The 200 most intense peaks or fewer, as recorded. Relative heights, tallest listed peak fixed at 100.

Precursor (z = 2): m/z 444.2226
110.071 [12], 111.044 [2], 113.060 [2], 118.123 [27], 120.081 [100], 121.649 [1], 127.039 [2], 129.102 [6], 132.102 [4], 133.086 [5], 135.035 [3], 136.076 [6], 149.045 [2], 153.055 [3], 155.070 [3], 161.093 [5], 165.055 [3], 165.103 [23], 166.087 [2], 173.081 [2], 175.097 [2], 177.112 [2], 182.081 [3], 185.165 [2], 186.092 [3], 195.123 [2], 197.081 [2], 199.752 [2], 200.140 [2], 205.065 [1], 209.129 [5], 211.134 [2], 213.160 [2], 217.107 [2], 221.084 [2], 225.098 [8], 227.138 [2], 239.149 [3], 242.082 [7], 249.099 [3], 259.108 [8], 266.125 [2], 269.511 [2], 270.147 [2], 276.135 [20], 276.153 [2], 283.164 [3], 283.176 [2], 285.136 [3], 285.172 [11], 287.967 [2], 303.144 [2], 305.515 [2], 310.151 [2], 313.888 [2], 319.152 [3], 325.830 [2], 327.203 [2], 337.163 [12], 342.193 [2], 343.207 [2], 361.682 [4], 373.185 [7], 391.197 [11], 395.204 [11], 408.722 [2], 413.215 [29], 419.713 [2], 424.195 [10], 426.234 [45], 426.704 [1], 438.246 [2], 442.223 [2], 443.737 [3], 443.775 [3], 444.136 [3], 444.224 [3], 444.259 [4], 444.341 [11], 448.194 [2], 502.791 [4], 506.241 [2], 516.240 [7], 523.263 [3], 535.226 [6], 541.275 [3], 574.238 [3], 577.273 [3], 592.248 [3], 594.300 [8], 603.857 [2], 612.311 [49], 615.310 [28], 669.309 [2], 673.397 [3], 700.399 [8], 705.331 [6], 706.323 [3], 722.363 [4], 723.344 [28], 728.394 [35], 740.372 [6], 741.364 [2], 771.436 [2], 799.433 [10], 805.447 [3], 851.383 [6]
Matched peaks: 132.102 [y(1) +L]; 276.153 [y(3) +SG]; 413.215 [y(4) +H]; 541.275 [y(5) +Q]; 612.311 [y(6) +A]; 740.372 [y(7) +Q]; 276.135 [b(2) +FQ]; 395.204 [y(4)-18]; 523.263 [y(5)-18]; 594.300 [y(6)-18]; 722.363 [y(7)-18]; 723.344 [y(7)-17]; 361.682 [y(7)-18^2]; 259.108 [b(2)-17]; 444.224 [prec^2]; 337.163 [int. AQH]; 424.195 [int. AQHS]; 110.071 [imm H]; 120.081 [imm F]
Best hit: FQAQHSGL
ID confidence: 99%
Close rivals: none
Molecular formula: C39H58N12O12; Theoretical neutral mass: 886.4297 Da; Mass error: +1.0 ppm; Explained intensity: 42%; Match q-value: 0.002; Order not shown by the fragments: S6-G7

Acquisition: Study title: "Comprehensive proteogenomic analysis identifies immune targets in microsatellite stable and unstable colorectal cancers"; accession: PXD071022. The sample comes from Homo sapiens. Conditions of this sample: material: primary tumor tissue (colon); clinical group: colorectal adenocarcinoma; extract: HLA class I peptides (W6/32 immunoprecipitation). No enzymatic digestion preceded the measurement of these peptides. What were the spectra measured on? Orbitrap Ascend.